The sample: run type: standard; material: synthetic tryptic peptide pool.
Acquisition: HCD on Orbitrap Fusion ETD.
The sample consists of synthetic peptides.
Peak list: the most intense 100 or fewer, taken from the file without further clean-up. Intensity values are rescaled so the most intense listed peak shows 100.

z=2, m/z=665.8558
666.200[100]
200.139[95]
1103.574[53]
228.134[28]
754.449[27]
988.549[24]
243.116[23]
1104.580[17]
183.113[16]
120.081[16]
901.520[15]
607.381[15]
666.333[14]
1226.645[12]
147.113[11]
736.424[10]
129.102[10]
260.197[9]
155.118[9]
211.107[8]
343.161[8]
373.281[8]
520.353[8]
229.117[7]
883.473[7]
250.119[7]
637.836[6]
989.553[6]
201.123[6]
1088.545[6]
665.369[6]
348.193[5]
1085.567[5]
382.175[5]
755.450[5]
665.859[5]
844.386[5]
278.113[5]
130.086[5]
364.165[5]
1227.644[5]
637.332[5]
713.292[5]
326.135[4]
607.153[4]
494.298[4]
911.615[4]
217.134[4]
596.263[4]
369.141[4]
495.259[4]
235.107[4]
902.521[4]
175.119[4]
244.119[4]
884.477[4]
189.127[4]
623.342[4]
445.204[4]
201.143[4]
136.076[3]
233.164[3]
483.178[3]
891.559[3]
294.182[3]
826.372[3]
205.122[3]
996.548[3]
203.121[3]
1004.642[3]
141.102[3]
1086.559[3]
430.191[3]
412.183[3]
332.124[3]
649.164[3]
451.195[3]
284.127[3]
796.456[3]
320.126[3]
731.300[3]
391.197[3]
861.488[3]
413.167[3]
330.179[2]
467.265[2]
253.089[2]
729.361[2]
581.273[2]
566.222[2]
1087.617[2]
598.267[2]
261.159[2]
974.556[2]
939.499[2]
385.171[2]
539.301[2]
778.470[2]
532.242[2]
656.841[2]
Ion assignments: y1 +K (147.113), y2 +L (260.197), y3 +L (373.281), y4 +F (520.353), y5 +S (607.381), y6 +F (754.449), y7 +F (901.520), y8 +S (988.549), y9 +D (1103.574), b2 +NL (228.134), b3 +D (343.161), b4 +S (430.191), y1-18 (129.102), y1-17 (130.086), y9-18 (1085.567), b2-17 (211.107), b3-17 (326.135), b4-18 (412.183), b4-17 (413.167), a2 (200.139), prec^2 (665.859), internal LD-28 (201.123), internal LD (229.117), internal FL-28 (233.164), internal SF (235.107), internal FL (261.159), internal SFL-18 (330.179), internal SFL (348.193), internal SFF-18 (364.165), internal SFF (382.175), internal FSFL (495.259), imm(F) (120.081), a2+i (201.143), y6+i (755.450), y7+i (902.521), y8+i (989.553), y9-18+i (1086.559), y9+i (1104.580)
Putative peptide: NLDSFFSFLLK
P(correct): 0.99
Modified residues: none
Chemical formula: C65H95N13O17
Mass error: +0.1 ppm
Bond coverage: 9 of 10
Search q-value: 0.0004
Measured neutral mass: 1329.697 Da
Order not shown by the fragments: N1-L2